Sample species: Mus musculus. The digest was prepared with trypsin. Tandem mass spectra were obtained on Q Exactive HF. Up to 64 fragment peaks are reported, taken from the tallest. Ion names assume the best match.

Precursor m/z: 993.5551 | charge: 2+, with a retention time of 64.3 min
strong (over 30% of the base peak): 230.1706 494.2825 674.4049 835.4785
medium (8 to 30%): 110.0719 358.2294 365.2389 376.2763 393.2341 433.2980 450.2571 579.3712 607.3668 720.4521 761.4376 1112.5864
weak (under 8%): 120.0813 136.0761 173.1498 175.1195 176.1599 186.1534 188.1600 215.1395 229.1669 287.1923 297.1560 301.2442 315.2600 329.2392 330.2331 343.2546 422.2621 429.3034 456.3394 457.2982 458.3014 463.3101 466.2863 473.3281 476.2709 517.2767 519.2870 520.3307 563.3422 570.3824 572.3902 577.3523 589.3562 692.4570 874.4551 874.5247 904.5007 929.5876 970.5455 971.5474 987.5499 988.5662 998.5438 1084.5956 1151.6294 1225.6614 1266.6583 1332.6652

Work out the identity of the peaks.
376.2763 y1 +K[TMT6plex], 433.2980 y2 +G, 520.3307 y3 +S, 577.3523 y4 +G, 674.4049 y5 +P, 761.4376 y6 +S, 874.5247 y7 +L, 988.5662 y8 +N, 1151.6294 y9 +Y, 1266.6583 y10 +D, 393.2341 b1 +[TMT6plex]-Y, 494.2825 b2 +T, 607.3668 b3 +L, 720.4521 b4 +I, 835.4785 b5 +D, 998.5438 b6 +Y, 1112.5864 b7 +N, 1225.6614 b8 +L, 970.5455 y8-18, 971.5474 y8-17, 476.2709 b2-18, 589.3562 b3-18, 365.2389 a1, 466.2863 a2, 579.3712 a3, 692.4570 a4, 1084.5956 a7, 215.1395 internal TL, 136.0761 immonium Y, 230.1706 intact tag

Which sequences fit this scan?
[TMT6plex]-YTLIDYNLSPGSGK[TMT6plex]
Certainty: high

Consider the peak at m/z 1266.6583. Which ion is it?
The signal at m/z 1266.6583 corresponds to y10, namely the last 10 residues (DYNLSPGSGK), charge 1+.